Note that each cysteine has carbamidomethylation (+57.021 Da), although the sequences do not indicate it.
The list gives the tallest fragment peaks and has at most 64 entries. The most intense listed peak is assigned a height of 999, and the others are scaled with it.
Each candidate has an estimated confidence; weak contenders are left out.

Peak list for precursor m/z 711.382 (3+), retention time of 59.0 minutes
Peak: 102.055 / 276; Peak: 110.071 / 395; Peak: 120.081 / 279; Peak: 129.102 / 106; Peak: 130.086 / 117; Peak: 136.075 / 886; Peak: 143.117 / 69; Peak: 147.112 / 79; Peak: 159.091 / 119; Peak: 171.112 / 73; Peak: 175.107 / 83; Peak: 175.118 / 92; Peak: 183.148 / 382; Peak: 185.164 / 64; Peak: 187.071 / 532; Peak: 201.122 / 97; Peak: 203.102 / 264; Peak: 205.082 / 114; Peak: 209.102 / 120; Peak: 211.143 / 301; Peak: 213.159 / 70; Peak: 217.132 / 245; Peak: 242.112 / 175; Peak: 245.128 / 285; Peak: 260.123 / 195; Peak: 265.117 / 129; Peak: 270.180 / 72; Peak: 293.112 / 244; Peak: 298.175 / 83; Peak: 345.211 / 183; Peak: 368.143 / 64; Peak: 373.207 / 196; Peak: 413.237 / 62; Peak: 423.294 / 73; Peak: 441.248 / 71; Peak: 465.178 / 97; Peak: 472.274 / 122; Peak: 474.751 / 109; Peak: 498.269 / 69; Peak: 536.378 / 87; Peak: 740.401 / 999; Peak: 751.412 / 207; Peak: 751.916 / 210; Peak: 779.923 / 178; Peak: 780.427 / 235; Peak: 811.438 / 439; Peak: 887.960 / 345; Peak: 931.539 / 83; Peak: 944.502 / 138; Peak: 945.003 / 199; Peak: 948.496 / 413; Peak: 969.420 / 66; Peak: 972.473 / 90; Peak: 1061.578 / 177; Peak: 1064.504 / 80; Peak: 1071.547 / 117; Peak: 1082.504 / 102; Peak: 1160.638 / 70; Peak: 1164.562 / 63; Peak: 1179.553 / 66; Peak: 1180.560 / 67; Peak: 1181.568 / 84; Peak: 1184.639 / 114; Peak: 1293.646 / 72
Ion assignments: y1 = 175.12, y7 = 740.40, y8 = 811.44, y9 = 948.50, y9++ = 474.75, y10 = 1061.58, y11 = 1160.64, y14++ = 751.41, y15++ = 779.92, y17++ = 887.96, y18++ = 944.50, b2 = 245.13, b9 = 972.47, b10 = 1071.55, b11 = 1184.64, a2 = 217.13, int. PL-CO = 183.15, int. VI-CO = 185.16, int. EG = 187.07, int. LS = 201.12, int. HA = 209.10, int. PL = 211.14, int. VI = 213.16, int. PLS = 298.18, int. PPFV = 441.25, imm. E = 102.06, imm. H = 110.07, imm. F = 120.08, y14++ M+1 = 751.92, y15++ M+1 = 780.43, y18++ M+1 = 945.00
Leading candidate: FPLSEGPPFVIHAPTGPVNR [firm]
PTMs: none
Share of listed intensity explained: 63%
Cleavages seen: 10 of 19
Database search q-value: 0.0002
Source protein: Aminopeptidase W07G4.4 (LOC116302420, A0A6P8IMG4)
Protein positions: 63-82
Cleavage: one end was not made by the enzyme

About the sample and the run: The sample was sourced from Actinia fragacea. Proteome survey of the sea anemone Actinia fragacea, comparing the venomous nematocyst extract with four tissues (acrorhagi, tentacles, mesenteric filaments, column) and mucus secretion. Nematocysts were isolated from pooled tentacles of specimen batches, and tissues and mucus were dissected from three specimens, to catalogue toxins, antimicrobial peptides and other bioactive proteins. The sample: extract: SDT buffer protein extract, trypsin digest. Proteins were digested with trypsin. Mass spectrometer used: Q Exactive HF.